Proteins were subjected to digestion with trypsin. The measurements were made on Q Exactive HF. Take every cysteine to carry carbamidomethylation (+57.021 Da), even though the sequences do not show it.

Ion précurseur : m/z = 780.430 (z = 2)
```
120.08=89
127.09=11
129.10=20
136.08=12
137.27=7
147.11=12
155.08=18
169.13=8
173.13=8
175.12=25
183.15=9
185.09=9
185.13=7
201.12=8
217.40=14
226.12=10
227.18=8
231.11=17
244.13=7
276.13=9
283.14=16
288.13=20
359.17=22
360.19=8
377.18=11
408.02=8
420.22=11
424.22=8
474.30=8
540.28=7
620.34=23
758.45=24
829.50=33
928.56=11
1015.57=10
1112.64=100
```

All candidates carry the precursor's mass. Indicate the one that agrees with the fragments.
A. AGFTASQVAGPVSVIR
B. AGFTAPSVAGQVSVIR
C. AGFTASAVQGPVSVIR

Candidate B, AGFTAPSVAGQVSVIR.

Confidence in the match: 99%
Fragment ions: 1112.64 [y11], 120.08 [immonium F], 829.50 [y8], 175.12 [y1], 758.45 [y7], 359.17 [b4-H2O], 377.18 [b4], 928.56 [y9], 276.13 [b3], 185.09 [PS internal], 474.30 [y4], 540.28 [PSVAGQ internal]